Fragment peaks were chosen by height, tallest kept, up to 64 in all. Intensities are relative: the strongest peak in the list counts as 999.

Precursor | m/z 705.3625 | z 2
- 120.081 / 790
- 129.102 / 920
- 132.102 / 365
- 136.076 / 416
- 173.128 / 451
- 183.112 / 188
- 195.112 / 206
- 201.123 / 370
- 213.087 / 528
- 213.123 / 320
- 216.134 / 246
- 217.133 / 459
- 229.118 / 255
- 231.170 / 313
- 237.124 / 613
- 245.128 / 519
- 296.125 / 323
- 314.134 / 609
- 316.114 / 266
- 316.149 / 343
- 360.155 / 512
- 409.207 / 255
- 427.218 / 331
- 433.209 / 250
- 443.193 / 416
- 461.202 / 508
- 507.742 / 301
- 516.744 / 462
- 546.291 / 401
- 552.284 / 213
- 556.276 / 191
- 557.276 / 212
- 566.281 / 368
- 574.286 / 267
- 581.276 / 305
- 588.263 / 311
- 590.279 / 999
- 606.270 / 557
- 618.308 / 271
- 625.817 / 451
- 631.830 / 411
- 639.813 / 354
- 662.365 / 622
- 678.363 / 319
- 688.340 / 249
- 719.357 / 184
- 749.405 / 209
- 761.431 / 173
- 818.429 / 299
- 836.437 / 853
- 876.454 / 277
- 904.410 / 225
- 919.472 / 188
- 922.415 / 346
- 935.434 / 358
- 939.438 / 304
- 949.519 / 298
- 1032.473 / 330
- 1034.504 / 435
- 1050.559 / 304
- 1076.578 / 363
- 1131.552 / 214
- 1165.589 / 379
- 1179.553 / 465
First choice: FPDTISSSSKEVL
Match confidence: 99%
Modifications: none
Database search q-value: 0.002
Protein's organism: Homo sapiens
Neutral mass: 1408.710 Da
Order not shown by the fragments: K10-E11
Fragment ions:
120.08	F immonium
132.10	y1
173.13	internal IS-CO
183.11	internal IS-H2O
201.12	internal IS
213.09	internal PD
216.13	internal SK
217.13	a2
229.12	internal EV
231.17	y2
245.13	b2
296.13	internal PDT-H2O
314.13	internal PDT
360.16	b3
427.22	internal PDTI
433.21	a4
443.19	b4-H2O
461.20	b4
546.29	a5
556.28	b5-H2O
574.29	b5
581.28	b11-H2O^2
590.28	b11^2
631.83	y12^2
639.81	b12^2
662.37	y6
749.41	y7
818.43	y8-H2O
836.44	y8
904.41	b9-H2O
922.42	b9
949.52	y9
1050.56	y10
1165.59	y11
1179.55	b11

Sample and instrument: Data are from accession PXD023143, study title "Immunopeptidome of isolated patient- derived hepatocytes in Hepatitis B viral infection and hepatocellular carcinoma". Organism: Homo sapiens. The sample: extract: HLA-I bound peptides (immunoprecipitation). No digest: the peptides were measured without adding a protease. Instrument and fragmentation method: Orbitrap Fusion Lumos, HCD.